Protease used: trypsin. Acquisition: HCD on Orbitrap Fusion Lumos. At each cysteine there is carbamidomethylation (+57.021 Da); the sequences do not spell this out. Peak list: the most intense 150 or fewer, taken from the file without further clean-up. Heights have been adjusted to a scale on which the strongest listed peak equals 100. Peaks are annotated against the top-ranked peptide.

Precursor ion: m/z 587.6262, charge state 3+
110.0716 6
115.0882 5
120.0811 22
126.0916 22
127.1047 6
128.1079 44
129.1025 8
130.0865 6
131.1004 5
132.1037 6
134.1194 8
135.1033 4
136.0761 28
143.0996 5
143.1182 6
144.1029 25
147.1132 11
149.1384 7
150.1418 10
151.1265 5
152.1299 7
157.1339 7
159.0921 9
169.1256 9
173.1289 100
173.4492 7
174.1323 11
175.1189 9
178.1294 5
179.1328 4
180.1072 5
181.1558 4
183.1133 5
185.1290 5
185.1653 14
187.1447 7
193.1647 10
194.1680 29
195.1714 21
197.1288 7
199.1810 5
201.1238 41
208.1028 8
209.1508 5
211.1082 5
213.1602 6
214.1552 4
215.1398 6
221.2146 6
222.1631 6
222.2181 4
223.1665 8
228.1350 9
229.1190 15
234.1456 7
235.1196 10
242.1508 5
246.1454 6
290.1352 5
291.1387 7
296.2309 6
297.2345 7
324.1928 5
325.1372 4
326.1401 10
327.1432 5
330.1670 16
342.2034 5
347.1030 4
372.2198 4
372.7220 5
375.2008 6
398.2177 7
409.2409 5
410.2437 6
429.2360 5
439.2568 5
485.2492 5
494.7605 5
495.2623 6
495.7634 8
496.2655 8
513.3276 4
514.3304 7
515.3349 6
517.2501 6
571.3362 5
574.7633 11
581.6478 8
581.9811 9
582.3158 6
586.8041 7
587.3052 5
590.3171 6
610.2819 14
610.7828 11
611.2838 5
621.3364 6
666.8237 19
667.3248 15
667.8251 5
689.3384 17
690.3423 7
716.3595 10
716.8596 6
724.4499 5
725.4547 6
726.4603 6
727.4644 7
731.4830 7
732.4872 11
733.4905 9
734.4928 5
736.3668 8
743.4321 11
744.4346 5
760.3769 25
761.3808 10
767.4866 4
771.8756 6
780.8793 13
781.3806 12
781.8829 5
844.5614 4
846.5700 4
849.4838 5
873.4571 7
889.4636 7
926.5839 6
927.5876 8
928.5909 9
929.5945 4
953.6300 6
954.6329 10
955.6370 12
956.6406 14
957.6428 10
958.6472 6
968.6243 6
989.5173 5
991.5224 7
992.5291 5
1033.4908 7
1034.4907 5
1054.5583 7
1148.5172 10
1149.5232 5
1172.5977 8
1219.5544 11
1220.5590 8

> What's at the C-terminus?
Lysine, symbol K.

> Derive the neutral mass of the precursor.
First m/z − 1.00728, then × 3: 1759.857 Da.

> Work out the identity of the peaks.
147.1132 is y1 +K | 234.1456 is y2 +S | 485.2492 is y4 +NH | 689.3384 is y6 +GF | 760.3769 is y7 +A | 873.4571 is y8 +L | 1033.4908 is y9 +C | 517.2501 is y9^2 | 1148.5172 is y10 +D | 574.7633 is y10^2 | 1219.5544 is y11 +A | 610.2819 is y11^2 | 666.8237 is y12^2 +I | 716.3595 is y13^2 +V | 780.8793 is y14^2 +E | 201.1238 is b2 +SL | 330.1670 is b3 +E | 429.2360 is b4 +V | 129.1025 is y1-18 | 130.0865 is y1-17 | 771.8756 is y14-18^2 | 183.1133 is b2-18 | 173.1289 is a2 | 242.1508 is int LAG | 324.1928 is int LEV-18 | 342.2034 is int LEV | 347.1030 is int ADC | 110.0716 is Imm-H | 120.0811 is Imm-F | 174.1323 is a2 M+1 | 610.7828 is y11^2 M+1 | 611.2838 is y11^2 M+2 | 667.3248 is y12^2 M+1 | 667.8251 is y12^2 M+2 | 690.3423 is y6 M+1 | 716.8596 is y13^2 M+1 | 761.3808 is y7 M+1 | 781.3806 is y14^2 M+1 | 781.8829 is y14^2 M+2 | 1034.4907 is y9 M+1 | 1149.5232 is y10 M+1 | 1220.5590 is y11 M+1

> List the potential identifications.
SLEVIADCLAGFNHSK
Conf.: secure